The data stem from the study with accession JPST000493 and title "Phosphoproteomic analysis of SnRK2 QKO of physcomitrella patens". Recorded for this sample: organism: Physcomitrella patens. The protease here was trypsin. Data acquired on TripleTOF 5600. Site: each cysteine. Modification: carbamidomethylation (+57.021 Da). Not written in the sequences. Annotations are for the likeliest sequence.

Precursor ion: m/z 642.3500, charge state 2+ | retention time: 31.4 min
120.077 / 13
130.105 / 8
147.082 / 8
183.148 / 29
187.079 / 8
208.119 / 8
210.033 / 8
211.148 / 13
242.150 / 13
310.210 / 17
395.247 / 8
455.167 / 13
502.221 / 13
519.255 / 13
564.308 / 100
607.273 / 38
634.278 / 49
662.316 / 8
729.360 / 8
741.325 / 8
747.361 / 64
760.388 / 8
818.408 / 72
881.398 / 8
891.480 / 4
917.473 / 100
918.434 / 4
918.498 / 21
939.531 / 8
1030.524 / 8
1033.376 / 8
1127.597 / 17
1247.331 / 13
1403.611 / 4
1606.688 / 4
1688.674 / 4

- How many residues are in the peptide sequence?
  The peptide is 13 residues long.

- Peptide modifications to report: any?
  None.

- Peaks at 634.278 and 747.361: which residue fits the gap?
  With a residue mass of 113.084, leucine or isoleucine (L/I) matches the gap of 113.083.

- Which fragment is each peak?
  564.308 [y11++], 917.473 [y9], 818.408 [y8], 747.361 [y7], 634.278 [y6], 1127.597 [y11], 502.221 [y5-NH3], 519.255 [y5], 729.360 [y7-H2O]

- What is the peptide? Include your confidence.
  GVPIVALDESAGR
ID confidence: 0.99

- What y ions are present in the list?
  y5, y6, y7, y8, y9 and y11.

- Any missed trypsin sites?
  None present.